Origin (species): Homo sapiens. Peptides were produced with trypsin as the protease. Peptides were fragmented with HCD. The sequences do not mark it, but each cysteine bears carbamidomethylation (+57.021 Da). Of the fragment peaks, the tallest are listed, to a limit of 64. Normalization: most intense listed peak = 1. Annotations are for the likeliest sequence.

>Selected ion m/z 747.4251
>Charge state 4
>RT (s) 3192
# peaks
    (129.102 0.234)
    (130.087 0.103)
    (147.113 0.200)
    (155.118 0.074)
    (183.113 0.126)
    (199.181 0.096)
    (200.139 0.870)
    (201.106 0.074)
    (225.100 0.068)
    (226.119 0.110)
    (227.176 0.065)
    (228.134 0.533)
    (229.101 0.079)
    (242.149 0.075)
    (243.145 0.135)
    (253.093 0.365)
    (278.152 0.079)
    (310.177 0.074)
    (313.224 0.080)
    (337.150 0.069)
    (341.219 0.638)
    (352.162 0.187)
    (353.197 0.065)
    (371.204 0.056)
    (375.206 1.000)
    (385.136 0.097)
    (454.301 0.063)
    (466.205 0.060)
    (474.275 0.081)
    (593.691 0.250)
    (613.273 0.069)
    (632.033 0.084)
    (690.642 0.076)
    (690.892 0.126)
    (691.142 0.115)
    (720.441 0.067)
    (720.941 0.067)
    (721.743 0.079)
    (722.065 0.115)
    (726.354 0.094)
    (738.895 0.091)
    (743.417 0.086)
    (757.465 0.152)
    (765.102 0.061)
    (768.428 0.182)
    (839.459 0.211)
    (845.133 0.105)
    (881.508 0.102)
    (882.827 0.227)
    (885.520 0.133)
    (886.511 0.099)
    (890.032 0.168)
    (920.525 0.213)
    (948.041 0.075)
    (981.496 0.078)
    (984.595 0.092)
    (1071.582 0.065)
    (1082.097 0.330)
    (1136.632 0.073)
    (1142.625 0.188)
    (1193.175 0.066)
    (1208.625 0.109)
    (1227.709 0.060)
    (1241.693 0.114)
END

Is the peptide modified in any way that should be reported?
No reportable modification.

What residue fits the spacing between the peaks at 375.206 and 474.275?
The spacing of 99.069 matches valine (V), whose residue mass is 99.068.

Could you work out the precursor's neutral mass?
2985.671 Da, calculated as (m/z − 1.00728) × 4.

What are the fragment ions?
ion	m/z
y1+	147.113
y2+	278.152
y3+	375.206
y4+	474.275
y7+	757.465
y8+	885.520
y9+	984.595
y11+	1227.709
y13++	720.441
y16++	890.032
y16+++	593.691
y17+++	632.033
y20++	1082.097
y23+++	845.133
y24+++	882.827
y25+++	920.525
y25++++	690.642
b2+	228.134
b3+	341.219
b4+	454.301
b11+	1208.625
y1-H2O+	129.102
y1-NH3+	130.087
a2+	200.139
a3+	313.224
int(LL-CO)	199.181
int(PM-CO)	201.106
int(LL)	227.176
int(PM)	229.101
int(IQ)	242.149
int(NK)	243.145
int(QNK)	371.204
int(PGDD)	385.136
y25++++ isotope	690.892
y25++++ 2nd isotope	691.142
y13++ isotope	720.941

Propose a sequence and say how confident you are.
  NLLIQNKPGDDPNKIVDKVQGLLVPMK 99%